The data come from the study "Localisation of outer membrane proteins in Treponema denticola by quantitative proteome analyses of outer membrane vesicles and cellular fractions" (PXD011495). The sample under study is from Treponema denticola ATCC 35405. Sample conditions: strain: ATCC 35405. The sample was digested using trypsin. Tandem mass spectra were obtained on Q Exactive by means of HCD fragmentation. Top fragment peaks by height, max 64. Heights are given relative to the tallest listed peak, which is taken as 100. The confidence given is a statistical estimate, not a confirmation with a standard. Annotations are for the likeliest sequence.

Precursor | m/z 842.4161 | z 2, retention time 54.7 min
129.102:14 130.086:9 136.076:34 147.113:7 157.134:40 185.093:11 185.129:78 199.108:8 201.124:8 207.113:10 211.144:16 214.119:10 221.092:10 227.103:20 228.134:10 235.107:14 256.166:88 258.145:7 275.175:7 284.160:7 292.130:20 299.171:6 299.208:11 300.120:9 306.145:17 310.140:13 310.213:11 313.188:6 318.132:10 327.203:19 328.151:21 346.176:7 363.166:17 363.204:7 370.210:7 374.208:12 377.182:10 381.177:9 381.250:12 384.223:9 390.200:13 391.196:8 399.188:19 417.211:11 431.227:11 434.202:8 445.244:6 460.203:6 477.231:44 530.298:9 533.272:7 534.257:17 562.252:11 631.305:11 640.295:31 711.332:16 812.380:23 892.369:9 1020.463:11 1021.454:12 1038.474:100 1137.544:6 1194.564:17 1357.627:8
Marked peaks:
y1: 147.113
y3: 390.200
y4: 477.231
y5: 640.295
y6: 711.332
y7: 812.380
y9: 1038.474
y10: 1137.544
y11: 1194.564
y12: 1357.627
b2: 185.129
b3: 256.166
b4: 327.203
y1-H2O: 129.102
y1-NH3: 130.086
y2-H2O: 258.145
y4-NH3: 460.203
y9-H2O: 1020.463
y9-NH3: 1021.454
a2: 157.134
a4: 299.208
internal PE-CO: 199.108
internal AY-CO: 207.113
internal YG: 221.092
internal PE: 227.103
internal AY: 235.107
internal AYG: 292.130
internal AAY: 306.145
internal PET-H2O: 310.140
internal PET: 328.151
internal AAYG: 363.166
internal AYGV: 391.196
internal PETA: 399.188
internal YGVP: 417.211
internal PETAY: 562.252
immonium Y: 136.076
Candidate: ALAAYGVPETAYSNEK (0.99)
Calculated monoisotopic mass: 1682.8152 Da | Error: +1.5 ppm | Matched intensity: 75% | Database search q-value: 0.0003 | Protein match: Fructose-bisphosphate aldolase class 1 (fda, Q73QV3) | Position in protein: 29-44 | Taxon: Treponema denticola | Measured neutral mass: 1682.818 Da